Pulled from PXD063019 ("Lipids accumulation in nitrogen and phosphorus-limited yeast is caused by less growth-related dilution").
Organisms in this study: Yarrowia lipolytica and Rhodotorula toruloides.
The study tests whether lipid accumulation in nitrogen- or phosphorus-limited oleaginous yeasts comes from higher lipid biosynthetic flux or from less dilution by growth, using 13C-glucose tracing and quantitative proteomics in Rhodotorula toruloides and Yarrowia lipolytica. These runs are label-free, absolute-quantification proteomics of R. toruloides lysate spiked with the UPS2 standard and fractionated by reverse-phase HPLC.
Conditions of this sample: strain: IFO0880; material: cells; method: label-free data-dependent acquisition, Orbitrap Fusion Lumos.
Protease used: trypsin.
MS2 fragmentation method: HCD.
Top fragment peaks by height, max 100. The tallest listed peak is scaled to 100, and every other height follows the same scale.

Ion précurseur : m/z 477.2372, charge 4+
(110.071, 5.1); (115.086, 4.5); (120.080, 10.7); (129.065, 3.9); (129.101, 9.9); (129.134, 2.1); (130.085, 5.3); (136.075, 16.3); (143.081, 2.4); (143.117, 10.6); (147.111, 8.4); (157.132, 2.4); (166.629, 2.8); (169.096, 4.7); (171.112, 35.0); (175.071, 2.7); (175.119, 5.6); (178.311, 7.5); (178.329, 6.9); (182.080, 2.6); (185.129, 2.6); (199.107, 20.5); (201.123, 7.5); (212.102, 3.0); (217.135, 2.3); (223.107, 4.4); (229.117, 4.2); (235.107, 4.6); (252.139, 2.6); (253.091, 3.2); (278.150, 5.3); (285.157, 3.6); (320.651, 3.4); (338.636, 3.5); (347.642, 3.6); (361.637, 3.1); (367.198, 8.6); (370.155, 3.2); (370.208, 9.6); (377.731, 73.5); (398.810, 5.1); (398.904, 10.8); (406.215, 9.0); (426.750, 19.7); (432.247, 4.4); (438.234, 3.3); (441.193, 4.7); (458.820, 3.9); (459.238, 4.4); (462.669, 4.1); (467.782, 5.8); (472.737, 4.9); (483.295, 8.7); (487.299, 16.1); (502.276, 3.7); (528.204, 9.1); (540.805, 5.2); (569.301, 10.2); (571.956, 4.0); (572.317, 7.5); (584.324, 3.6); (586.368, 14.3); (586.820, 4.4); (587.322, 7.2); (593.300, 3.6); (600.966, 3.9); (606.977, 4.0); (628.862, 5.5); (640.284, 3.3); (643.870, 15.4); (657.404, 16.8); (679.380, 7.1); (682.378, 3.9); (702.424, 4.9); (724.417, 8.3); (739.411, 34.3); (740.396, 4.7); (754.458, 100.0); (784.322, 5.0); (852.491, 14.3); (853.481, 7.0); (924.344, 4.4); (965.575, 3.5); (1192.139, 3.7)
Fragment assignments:
  110.071 H immonium
  129.101 y(1)-H2O
  130.085 y(1)-NH3
  147.111 y(1)
  175.071 b(2)
  285.157 y(5)++
  361.637 b(7)-NH3++
  370.155 b(7)++
  370.208 y(7)++
  426.750 y(8)++
  432.247 y(4)
  462.669 b(9)-NH3++
  472.737 prec-H2O++++
  483.295 y(9)++
  528.204 b(5)
  540.805 y(10)++
  569.301 y(5)
  584.324 y(11)++
  606.977 y(17)+++
  682.378 y(6)
  739.411 y(7)
  740.396 y(14)++
  852.491 y(8)
  924.344 b(9)-NH3
  965.575 y(9)
Peptide call: SSDHTPNSDLLGLHEGVK (0.99)
Mods: none
Precursor error: -1.6 ppm
Backbone bonds with an ion: 13 of 17
Cleavage: one end was not made by the enzyme